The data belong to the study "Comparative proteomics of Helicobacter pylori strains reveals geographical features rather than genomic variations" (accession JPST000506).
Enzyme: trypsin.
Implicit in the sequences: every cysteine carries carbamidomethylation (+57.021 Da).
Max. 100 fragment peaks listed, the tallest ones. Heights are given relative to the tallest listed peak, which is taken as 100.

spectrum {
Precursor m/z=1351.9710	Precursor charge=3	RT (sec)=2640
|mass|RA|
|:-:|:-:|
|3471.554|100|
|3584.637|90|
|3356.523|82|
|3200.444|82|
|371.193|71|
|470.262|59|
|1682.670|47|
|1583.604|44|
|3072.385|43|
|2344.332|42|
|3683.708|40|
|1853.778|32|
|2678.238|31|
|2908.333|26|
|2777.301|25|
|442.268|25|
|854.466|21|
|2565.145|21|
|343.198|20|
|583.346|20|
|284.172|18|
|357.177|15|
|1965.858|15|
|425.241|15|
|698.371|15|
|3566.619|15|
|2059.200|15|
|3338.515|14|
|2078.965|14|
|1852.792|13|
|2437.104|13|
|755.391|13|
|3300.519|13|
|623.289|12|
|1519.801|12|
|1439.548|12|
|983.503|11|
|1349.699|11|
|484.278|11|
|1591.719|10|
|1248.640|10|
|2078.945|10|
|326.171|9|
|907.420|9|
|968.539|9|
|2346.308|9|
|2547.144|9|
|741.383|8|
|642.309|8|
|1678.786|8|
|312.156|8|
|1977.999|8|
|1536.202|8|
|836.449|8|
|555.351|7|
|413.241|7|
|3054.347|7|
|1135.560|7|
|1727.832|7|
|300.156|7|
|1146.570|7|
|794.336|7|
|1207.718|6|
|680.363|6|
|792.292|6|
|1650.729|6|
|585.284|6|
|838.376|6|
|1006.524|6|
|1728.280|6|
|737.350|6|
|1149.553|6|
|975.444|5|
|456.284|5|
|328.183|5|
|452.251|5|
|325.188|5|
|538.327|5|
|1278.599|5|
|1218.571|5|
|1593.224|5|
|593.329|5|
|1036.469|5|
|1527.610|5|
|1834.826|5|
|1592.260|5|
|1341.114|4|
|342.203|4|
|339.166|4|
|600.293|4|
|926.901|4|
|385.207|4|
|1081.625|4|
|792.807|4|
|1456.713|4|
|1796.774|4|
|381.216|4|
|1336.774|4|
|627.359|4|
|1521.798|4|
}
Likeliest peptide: GAEIVLDGVEYMVLELEDILGIVGSGSCCHTNSHDHK (0.99)
Mods: only the fixed ones
Elemental formula: C172H273N47O60S3
Cleavages seen: 22 of 36
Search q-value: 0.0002
Observed mass: 4052.891 Da
Labelled peaks: 284.172 is y2; 328.183 is internal-VLD; 342.203 is internal-EIV; 343.198 is a4; 371.193 is b4; 385.207 is internal-VLDG; 413.241 is internal-AEIV; 442.268 is a5; 452.251 is b5-18; 470.262 is b5; 555.351 is a6; 583.346 is b6; 623.289 is y5; 680.363 is b7-18; 698.371 is b7; 755.391 is b8; 836.449 is b9-18; 838.376 is y7; 854.466 is b9; 926.901 is y17^2; 975.444 is y8; 983.503 is b10; 1146.570 is b11; 1218.571 is y22^2; 1439.548 is y12; 1536.202 is y27^2; 1583.604 is y14; 1591.719 is y28-18^2; 1678.786 is y30^2; 1682.670 is y15; 1852.792 is y17; 1965.858 is y18; 2078.945 is y19; 2547.144 is y23-18; 2565.145 is y23; 2678.238 is y24; 2777.301 is y25; 2908.333 is y26; 3054.347 is y27-17; 3200.444 is y28; 3338.515 is y30-18; 3356.523 is y30; 3471.554 is y31; 3566.619 is y32-18; 3584.637 is y32; 3683.708 is y33